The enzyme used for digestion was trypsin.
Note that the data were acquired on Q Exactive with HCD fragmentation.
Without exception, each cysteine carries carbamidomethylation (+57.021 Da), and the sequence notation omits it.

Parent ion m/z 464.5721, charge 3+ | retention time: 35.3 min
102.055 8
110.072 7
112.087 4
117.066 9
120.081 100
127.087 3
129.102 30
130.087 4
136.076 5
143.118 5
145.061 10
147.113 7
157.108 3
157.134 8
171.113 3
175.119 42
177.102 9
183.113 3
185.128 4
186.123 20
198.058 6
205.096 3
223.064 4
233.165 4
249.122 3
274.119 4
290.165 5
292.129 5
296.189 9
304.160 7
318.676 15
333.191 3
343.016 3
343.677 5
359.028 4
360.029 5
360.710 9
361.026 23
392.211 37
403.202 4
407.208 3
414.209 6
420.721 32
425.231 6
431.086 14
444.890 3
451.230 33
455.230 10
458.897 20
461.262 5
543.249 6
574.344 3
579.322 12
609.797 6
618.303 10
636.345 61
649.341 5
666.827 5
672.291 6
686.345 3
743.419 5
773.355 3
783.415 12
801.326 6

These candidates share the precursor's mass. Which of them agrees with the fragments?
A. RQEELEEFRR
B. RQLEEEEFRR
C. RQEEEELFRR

RQEEEELFRR, choice C.

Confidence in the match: very strong, 99%
Ion assignments: {"120.081": "imm(F)", "175.119": "y1", "458.897": "precursor-17^3", "618.303": "y9^2", "296.189": "y4^2", "360.710": "y5^2", "102.055": "imm(E)", "414.209": "b3", "609.797": "y9-17^2", "672.291": "b5", "801.326": "b6", "543.249": "b4", "425.231": "y6^2", "461.262": "y3-17", "112.087": "imm(R-17)", "574.344": "y4-17", "157.108": "y1-18"}